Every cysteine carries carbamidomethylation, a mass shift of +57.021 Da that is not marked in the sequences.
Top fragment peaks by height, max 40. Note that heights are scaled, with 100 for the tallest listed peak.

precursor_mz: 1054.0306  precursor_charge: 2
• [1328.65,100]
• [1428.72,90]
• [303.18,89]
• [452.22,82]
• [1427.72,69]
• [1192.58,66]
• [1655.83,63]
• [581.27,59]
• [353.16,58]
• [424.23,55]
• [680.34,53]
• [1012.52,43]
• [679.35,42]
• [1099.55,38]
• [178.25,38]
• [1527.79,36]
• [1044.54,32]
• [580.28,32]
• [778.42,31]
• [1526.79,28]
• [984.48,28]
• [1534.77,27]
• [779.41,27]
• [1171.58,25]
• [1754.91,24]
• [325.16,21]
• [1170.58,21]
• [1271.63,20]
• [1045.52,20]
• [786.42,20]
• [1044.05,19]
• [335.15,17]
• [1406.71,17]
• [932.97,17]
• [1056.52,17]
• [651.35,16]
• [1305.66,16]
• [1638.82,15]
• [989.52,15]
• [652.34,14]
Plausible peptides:
#1 AGSHVQ[+0.9840]VVGTASPEGGAALNQR, strong, 95%
Theoretical neutral mass: 2106.0454 Da; Error: +0.6 ppm; Share of listed intensity explained: 73%; Bonds covered: 11 of 21; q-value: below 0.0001; Residues the ladder does not order: A1-H4, P13-E14, G15-N20, Q21-R22
Peak identities: y2 = 303.18, a4 = 325.16, b4-H2O = 335.15, b4 = 353.16, a5 = 424.23, b5 = 452.22, b6 = 581.27, a7 = 652.34, b7 = 680.34, b8 = 779.41, y8 = 786.42, y10 = 1012.52, precursor-NH3++ = 1045.52, y11 = 1099.55, y12 = 1170.58, y12 iso1 = 1171.58, y13 = 1271.63, y14 = 1328.65, y15 = 1427.72, y15 iso1 = 1428.72, y16 = 1526.79, y16 iso1 = 1527.79, y17-NH3 = 1638.82, y17 = 1655.83, y18 = 1754.91

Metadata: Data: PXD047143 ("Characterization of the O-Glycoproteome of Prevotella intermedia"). The specimen is from Prevotella intermedia ATCC 25611 = DSM 20706. Recorded for this sample: strain: ATCC 25611. Protease: trypsin. What were the spectra measured on? Orbitrap Fusion Lumos.